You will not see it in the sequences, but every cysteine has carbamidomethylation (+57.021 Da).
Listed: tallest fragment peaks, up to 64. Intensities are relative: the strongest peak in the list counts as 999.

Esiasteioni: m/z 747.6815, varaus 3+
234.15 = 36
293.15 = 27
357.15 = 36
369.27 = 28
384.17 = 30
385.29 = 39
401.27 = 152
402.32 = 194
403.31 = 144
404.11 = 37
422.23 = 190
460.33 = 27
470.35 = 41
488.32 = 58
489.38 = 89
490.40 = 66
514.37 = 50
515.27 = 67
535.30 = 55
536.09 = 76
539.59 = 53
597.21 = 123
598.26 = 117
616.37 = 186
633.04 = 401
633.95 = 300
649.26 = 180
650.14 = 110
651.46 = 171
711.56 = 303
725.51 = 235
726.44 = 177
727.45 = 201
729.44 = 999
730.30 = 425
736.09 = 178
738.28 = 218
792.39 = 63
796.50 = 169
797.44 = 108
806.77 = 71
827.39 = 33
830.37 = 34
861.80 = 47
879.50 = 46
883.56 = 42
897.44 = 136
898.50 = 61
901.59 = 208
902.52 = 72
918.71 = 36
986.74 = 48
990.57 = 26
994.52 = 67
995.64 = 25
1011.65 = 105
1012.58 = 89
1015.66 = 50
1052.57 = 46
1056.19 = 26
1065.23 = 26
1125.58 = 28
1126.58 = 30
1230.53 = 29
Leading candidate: ISNAN[Deamidated]EISANTNNTCTISTSK
Probability: 50%
Next best: ISN[Deamidated]ANEISANTNNTCTISTSK 40%
The fragments leave the site open.
Source protein: SWI/SNF global transcription activator complex subunit SWP82 (SWP82, P43554) | Organism: Saccharomyces cerevisiae | Measured neutral mass: 2240.023 Da
Peak assignments under the best match: 234.15 -> y2, 369.27 -> b4-NH3, 422.23 -> y4, 535.30 -> y5, 725.51 -> b7-H2O, 796.50 -> y7, 797.44 -> y7 iso1, 806.77 -> y15²⁺, 830.37 -> b8, 879.50 -> y8-H2O, 883.56 -> b9-H2O, 897.44 -> y8, 898.50 -> y8 iso1, 901.59 -> b9, 902.52 -> b9 iso1, 994.52 -> y9-NH3, 1011.65 -> y9, 1015.66 -> b10, 1125.58 -> y10, 1230.53 -> b12

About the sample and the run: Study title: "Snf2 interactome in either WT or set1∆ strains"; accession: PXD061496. The sample originates from Saccharomyces cerevisiae. Recorded for this sample: material: Snf2-GFP affinity purification; extract: GFP nanobody pull-down, in-gel trypsin digest. Protease used: trypsin. MS used: Orbitrap Fusion. Fragments were measured at unit resolution, so match them within 0.5 m/z.